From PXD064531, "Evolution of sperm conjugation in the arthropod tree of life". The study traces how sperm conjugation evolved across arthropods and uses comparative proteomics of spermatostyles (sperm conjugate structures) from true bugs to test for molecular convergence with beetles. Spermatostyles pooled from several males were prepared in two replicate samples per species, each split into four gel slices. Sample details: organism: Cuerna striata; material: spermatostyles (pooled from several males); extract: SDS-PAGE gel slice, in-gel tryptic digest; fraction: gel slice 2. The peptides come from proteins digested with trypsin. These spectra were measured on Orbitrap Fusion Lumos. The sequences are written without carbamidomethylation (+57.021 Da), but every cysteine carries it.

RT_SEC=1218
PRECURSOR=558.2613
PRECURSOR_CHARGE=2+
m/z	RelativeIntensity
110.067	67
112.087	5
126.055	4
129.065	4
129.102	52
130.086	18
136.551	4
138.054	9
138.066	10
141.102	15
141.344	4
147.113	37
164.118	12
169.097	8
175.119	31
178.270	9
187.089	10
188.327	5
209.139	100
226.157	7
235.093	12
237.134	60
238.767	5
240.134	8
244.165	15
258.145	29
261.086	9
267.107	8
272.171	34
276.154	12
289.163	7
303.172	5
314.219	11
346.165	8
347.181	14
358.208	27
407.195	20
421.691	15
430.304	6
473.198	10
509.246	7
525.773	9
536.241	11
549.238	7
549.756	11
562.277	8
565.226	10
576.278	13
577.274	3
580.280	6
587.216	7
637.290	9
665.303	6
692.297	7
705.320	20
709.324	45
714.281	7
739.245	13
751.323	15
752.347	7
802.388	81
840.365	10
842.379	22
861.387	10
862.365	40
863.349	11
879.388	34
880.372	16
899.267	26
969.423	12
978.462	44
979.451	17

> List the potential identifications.
HVQNTEMEK
Probability correct: 99%

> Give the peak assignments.
147.113 (y1 +K); 276.154 (y2 +E); 407.195 (y3 +M); 536.241 (y4 +E); 637.290 (y5 +T); 751.323 (y6 +N); 879.388 (y7 +Q); 978.462 (y8 +V); 237.134 (b2 +HV); 580.280 (b5 +QNT); 709.324 (b6 +E); 840.365 (b7 +M); 969.423 (b8 +E); 129.102 (y1-H2O); 130.086 (y1-NH3); 258.145 (y2-H2O); 861.387 (y7-H2O); 862.365 (y7-NH3); 347.181 (b3-H2O); 562.277 (b5-H2O); 692.297 (b6-NH3); 346.165 (b6-H2O^2); 209.139 (a2); 549.756 (precursor-NH3^2); 473.198 (int QNTE)

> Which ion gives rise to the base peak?
The peak at m/z 209.139 is the ion a2, which here means the first 2 residues (HV), charge 1+, minus CO.

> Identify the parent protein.
IQ motif and ubiquitin-like domain-containing protein (g.24418, A0A1B6EU80, Cuerna arida), residues 381 to 389.

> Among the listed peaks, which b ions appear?
b2, b5, b6, b7 and b8.

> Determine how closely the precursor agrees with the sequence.
We calculate m/z 558.2611, so the error is +0.3 ppm.